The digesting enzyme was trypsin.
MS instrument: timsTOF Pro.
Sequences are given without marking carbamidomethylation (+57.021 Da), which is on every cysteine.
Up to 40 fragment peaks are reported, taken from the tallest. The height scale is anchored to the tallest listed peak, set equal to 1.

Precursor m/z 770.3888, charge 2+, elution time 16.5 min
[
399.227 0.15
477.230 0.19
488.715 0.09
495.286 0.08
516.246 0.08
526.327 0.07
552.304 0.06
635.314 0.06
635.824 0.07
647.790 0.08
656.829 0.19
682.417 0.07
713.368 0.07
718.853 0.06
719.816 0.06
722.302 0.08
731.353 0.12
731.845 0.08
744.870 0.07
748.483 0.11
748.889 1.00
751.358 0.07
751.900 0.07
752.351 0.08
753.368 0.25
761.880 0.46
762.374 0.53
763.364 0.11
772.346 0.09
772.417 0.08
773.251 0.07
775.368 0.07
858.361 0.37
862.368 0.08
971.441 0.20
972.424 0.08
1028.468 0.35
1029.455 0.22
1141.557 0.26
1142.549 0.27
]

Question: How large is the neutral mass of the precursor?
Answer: 1538.763 Da, calculated as (m/z − 1.00728) × 2.

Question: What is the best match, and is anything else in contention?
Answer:
1. NLK[Carbamyl]LGIHEDSTNR [90%]

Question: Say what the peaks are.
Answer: 399.227 = b3, 477.230 = y4, 495.286 = b4-NH3, 552.304 = b5-NH3, 656.829 = y11 2+, 682.417 = b6, 713.368 = y12 2+, 761.880 = precursor-NH3 2+, 858.361 = y7, 971.441 = y8, 1028.468 = y9, 1141.557 = y10